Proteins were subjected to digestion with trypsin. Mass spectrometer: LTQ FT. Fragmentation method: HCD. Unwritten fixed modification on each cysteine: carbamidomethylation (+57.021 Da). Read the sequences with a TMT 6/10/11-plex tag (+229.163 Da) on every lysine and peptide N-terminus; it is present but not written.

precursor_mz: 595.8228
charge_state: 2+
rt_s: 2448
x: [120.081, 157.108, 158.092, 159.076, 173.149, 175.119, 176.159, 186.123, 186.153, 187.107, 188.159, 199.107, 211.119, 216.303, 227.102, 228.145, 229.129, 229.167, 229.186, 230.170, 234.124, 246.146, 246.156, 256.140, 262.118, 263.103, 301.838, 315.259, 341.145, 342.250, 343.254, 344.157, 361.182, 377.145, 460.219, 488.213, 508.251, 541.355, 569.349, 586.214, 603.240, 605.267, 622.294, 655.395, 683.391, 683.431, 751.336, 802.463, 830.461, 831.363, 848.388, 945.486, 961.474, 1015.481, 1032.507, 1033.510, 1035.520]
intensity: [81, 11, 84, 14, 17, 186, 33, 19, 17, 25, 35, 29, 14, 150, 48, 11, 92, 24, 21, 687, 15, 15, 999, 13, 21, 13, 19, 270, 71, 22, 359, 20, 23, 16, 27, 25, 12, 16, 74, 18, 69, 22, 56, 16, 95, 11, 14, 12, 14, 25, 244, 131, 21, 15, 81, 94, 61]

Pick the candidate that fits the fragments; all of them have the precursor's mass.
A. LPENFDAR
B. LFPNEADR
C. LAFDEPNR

Answer: A
Counting the matched b and y ions gives 12 for A, 5 for B and 3 for C.

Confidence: 99%
Peak labels: y2 246.156, whole tag 230.170, b1 343.254, a1 315.259, y7 848.388, y1 175.119, b6 945.486, b4 683.391, y2-NH3 229.129, y1-NH3 158.092, imm F 120.081, b3 569.349, int. PEN 341.145, int. PENFD 603.240, y5 622.294, int. PE 227.102, int. PE-CO 199.107, y7-NH3 831.363, int. PENF 488.213, y3 361.182, y5-NH3 605.267, int. NF 262.118, y3-NH3 344.157, int. NFD 377.145, a4 655.395, a3 541.355, int. NF-CO 234.124, y6 751.336, b5 830.461, int. FD 263.103, y4 508.251, a5 802.463, y1-H2O 157.108, y2-H2O 228.145